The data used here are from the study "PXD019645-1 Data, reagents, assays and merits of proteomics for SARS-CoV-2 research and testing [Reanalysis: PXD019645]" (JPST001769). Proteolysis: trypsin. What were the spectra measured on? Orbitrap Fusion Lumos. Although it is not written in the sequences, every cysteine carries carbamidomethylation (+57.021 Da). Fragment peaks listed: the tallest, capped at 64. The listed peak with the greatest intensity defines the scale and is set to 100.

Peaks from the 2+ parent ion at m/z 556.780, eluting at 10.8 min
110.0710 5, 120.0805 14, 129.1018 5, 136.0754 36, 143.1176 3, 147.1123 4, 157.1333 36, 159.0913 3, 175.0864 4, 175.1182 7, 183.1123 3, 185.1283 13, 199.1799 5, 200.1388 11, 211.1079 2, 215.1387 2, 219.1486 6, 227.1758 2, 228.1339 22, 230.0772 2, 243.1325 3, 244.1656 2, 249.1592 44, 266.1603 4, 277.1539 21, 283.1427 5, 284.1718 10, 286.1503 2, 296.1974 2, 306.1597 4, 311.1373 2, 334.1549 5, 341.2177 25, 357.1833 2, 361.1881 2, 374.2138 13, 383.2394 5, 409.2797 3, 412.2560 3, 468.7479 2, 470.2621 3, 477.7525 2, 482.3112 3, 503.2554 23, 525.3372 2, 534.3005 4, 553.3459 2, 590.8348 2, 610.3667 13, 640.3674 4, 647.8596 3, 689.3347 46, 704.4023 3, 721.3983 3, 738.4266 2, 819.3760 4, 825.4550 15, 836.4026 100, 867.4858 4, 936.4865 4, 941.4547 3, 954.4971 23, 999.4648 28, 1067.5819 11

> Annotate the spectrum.
175.1182 is y1 +R; 374.2138 is y3 +AQ; 503.2554 is y4 +E; 689.3347 is y5 +W; 836.4026 is y6 +F; 999.4648 is y7 +Y; 277.1539 is b2 +IY; 286.1503 is y2-NH3; 357.1833 is y3-NH3; 819.3760 is y6-NH3; 249.1592 is a2; 283.1427 is int YF-CO; 306.1597 is int FW-CO; 311.1373 is int YF; 334.1549 is int FW; 120.0805 is imm. F; 136.0754 is imm. Y; 159.0913 is imm. W

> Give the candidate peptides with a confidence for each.
IYFWEAQR - firm, 99%